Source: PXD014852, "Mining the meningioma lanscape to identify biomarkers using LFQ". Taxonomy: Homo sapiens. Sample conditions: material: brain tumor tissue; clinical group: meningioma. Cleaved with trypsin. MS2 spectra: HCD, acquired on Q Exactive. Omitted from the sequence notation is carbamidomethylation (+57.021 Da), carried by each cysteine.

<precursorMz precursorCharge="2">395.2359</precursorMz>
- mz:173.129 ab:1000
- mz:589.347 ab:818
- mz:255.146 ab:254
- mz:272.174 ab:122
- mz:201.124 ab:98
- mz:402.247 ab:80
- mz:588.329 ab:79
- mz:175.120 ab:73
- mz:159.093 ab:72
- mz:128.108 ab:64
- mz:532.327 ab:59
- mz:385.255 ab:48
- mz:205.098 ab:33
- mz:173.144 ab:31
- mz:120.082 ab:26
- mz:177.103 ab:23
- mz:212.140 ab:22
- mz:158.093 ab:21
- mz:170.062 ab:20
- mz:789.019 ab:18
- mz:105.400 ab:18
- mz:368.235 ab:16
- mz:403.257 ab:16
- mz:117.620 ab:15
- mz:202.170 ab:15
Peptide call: SLGFLPR
Match confidence: 0.99
Modifications: none; Molecular formula: C37H60N10O9; Calculated mass: 788.4545 Da; Error: +3.5 ppm; Matched intensity: 85%; Bond coverage: 5 of 6; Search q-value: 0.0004; Protein match: Large ribosomal subunit protein uL3 (RPL3, P39023); Specificity: one end was not made by the enzyme; Order not shown by the fragments: S1-L2
Ions assigned:
- mz:173.129 ab:1000 <a2>
- mz:589.347 ab:818 <y5>
- mz:255.146 ab:254 <y2-NH3>
- mz:272.174 ab:122 <y2>
- mz:201.124 ab:98 <b2>
- mz:402.247 ab:80 <?>
- mz:588.329 ab:79 <?>
- mz:175.120 ab:73 <y1>
- mz:159.093 ab:72 <?>
- mz:128.108 ab:64 <?>
- mz:532.327 ab:59 <y4>
- mz:385.255 ab:48 <y3>
- mz:205.098 ab:33 <GF internal>
- mz:173.144 ab:31 <?>
- mz:120.082 ab:26 <Imm-F>
- mz:177.103 ab:23 <GF-CO internal>
- mz:212.140 ab:22 <?>
- mz:158.093 ab:21 <y1-NH3>
- mz:170.062 ab:20 <?>
- mz:789.019 ab:18 <?>
- mz:105.400 ab:18 <?>
- mz:368.235 ab:16 <y3-NH3>
- mz:403.257 ab:16 <?>
- mz:117.620 ab:15 <?>
- mz:202.170 ab:15 <?>